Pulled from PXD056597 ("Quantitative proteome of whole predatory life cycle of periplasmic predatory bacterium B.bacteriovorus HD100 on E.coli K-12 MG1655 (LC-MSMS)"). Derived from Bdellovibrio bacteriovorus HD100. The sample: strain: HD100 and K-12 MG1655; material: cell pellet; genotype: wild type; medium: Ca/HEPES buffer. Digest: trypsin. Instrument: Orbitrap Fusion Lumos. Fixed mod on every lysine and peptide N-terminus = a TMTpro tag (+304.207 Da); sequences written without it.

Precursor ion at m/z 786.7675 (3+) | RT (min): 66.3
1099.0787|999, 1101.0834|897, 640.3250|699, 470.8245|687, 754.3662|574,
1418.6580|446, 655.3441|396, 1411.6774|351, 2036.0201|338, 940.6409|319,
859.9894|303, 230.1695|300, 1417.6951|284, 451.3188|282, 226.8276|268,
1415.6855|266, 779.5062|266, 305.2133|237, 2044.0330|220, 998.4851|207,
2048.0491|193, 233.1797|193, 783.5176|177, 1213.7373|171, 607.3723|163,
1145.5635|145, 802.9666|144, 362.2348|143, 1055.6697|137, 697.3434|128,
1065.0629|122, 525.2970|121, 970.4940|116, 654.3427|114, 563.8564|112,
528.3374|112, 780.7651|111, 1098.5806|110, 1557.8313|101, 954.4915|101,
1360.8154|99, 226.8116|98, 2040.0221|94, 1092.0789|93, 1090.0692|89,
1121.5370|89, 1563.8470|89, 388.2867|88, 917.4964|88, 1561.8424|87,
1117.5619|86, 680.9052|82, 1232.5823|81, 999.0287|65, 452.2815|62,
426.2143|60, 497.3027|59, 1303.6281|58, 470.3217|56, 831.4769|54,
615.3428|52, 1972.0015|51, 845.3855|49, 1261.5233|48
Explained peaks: 451.3188 = y1; 940.6409 = y3; 470.8245 = y3^2; 1055.6697 = y4; 528.3374 = y4^2; 563.8564 = y5^2; 1213.7373 = y6; 607.3723 = y6^2; 1360.8154 = y7; 680.9052 = y7^2; 802.9666 = y9^2; 831.4769 = y10^2; 859.9894 = y11^2; 917.4964 = y12^2; 999.0287 = y13^2; 362.2348 = b1; 525.2970 = b2; 640.3250 = b3; 697.3434 = b4; 754.3662 = b5; 998.4851 = b7; 1145.5635 = b8; 1232.5823 = b9; 1303.6281 = b10; 1418.6580 = b11; 954.4915 = b13^2; 497.3027 = a2; 970.4940 = a7; 1117.5619 = a8; 780.7651 = precursor-H2O^3; 305.2133 = whole tag
Best match: GYDGGPFFSADGKK
Est. probability: 0.99
Modified residues: only the fixed ones; Monoisotopic mass: 2357.2837 Da; Share of listed intensity explained: 48%; Bonds covered: 11 of 13; From protein: Component of the Tol biopolymer transport system (Bd2053, Q6MLF8); Residues: 244-257; Species: Bdellovibrio bacteriovorus; Precursor neutral mass: 2357.281 Da